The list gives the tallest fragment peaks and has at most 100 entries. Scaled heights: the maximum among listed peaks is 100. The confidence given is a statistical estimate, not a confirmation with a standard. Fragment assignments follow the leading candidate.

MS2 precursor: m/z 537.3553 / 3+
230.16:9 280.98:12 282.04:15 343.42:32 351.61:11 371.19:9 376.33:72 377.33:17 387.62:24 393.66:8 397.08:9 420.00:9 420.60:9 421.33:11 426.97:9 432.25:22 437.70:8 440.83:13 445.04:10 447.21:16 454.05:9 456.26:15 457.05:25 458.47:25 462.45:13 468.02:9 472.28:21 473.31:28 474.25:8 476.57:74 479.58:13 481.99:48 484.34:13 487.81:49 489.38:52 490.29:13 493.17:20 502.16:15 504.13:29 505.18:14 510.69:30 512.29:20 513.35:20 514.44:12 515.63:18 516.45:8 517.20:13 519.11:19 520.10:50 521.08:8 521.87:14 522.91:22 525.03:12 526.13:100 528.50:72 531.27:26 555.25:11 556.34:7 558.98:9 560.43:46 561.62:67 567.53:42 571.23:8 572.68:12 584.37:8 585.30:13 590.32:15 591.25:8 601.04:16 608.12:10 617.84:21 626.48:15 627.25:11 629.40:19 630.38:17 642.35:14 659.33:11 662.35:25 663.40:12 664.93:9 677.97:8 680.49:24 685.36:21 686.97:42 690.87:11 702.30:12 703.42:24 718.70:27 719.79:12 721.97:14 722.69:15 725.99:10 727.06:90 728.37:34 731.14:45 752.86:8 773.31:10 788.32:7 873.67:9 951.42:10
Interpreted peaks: [(376.33, "y1"), (489.38, "y2"), (560.43, "y3"), (458.47, "y8++"), (440.83, "b7++"), (476.57, "b8++"), (526.13, "b9++"), (561.62, "b10++"), (377.33, "y1 M+1"), (490.29, "y2 M+1")]
Peptide: [TMT6plex]-VRLPGGAAVALK[TMT6plex] (0.95)
Mods: a TMT 6/10/11-plex tag on the N-terminus and a TMT 6/10/11-plex tag on K12
Calculated mass: 1609.0445 Da
Matched intensity: 23%
Bond coverage: 6 of 11
Taxon: Homo sapiens
Observed mass: 1609.044 Da

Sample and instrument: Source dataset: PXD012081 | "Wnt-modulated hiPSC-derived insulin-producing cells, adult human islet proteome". Sample: Homo sapiens. The sample: run type: fraction series; material: hiPSC-derived pancreatic endocrine cells and adult pancreatic islets (mixed in TMT pool); extract: basic pH reversed-phase peptide fraction. enzyme=trypsin. The peptide ions were fragmented by CID; the mass spectrometer was Orbitrap Fusion. Fragment tolerance: 0.5 m/z.